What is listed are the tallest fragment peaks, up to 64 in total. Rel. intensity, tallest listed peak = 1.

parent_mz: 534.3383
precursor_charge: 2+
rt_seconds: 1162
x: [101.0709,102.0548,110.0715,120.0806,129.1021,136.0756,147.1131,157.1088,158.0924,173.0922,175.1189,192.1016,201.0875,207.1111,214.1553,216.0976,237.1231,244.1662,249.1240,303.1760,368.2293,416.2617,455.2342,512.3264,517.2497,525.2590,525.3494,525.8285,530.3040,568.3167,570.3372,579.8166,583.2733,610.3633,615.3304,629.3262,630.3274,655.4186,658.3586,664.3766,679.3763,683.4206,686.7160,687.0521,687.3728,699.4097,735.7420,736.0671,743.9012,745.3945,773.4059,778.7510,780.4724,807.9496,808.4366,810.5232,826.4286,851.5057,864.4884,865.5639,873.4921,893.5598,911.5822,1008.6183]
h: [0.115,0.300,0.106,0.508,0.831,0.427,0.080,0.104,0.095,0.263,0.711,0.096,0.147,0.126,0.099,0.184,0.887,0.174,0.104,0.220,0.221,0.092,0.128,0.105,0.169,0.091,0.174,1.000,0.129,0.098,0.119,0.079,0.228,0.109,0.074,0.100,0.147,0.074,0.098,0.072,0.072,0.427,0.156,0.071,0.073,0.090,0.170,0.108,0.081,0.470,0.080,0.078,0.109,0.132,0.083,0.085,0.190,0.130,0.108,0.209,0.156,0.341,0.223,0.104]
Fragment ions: y1 at 175.1189, y7 at 810.5232, b5 at 570.3372, b6 at 683.4206, b7 at 780.4724, b8 at 893.5598, y1-H2O at 157.1088, y1-NH3 at 158.0924, y3-NH3 at 368.2293, a8 at 865.5639, parent-NH3 2+ at 525.8285, Imm-Q at 101.0709
First choice: RTQAILPLR [99%]
Molecular formula: C47H86N16O12
Mass error: +0.9 ppm
Share of listed intensity explained: 28%
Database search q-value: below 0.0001
Neutral mass: 1066.662 Da
Residues whose order the peaks leave open: R1-T2, Q3-I5

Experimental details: The sample was sourced from Akkermansia muciniphila ATCC BAA-835. Sample details: strain: MucT (ATCC BAA-835); material: cells; medium: basal medium; treatment: vehicle control; time: 21 h. Protein cleavage by trypsin. For these measurements the instrument was Orbitrap Exploris 480 and fragmentation was done by HCD.